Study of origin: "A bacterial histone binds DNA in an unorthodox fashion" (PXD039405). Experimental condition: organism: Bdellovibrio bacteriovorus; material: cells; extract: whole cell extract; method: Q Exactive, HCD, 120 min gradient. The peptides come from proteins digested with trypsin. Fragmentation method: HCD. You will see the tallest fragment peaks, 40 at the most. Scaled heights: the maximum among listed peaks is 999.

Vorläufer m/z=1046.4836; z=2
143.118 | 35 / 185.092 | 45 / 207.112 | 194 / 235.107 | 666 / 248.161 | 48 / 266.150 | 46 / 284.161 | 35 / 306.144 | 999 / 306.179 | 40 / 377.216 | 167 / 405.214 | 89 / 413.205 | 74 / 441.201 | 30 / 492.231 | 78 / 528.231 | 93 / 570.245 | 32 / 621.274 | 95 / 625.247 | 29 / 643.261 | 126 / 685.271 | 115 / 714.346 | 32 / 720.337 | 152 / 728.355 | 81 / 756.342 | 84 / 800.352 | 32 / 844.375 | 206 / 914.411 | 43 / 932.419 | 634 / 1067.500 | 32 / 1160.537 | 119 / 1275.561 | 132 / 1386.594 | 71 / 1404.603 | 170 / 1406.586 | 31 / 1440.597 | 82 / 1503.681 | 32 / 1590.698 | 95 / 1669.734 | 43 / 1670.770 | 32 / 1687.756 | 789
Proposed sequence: AYAVPSVEDDLPDVEEDTK
Posterior probability: 0.99
Modified residues: none
Theoretical neutral mass: 2090.9532 Da
Backbone bonds with an ion: 12 of 18
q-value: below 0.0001
Source protein: RNA polymerase sigma factor (rp32, Q6MI57)
Species: Bdellovibrio bacteriovorus
Observed mass: 2090.953 Da
Labelled peaks: b3+ = 306.14; y15+ = 1687.76; b2+ = 235.11; y15++ = 844.38; a2+ = 207.11; y12+ = 1404.60; a4+ = 377.22; y6+ = 720.34; y11+ = 1275.56; internal PSVEDD = 643.26; b11+ = 1160.54; internal PDVEED = 685.27; y14+ = 1590.70; y5+ = 621.27; internal PSVED = 528.23; b4+ = 405.21; y4+ = 492.23; internal PSVE = 413.21; y12-H2O+ = 1386.59; y2+ = 248.16; internal VPS-H2O = 266.15; internal PS = 185.09; y15-H2O+ = 1669.73; b9-H2O+ = 914.41; internal VPS = 284.16; y13+ = 1503.68; internal PDVEE = 570.25; internal DDLP = 441.20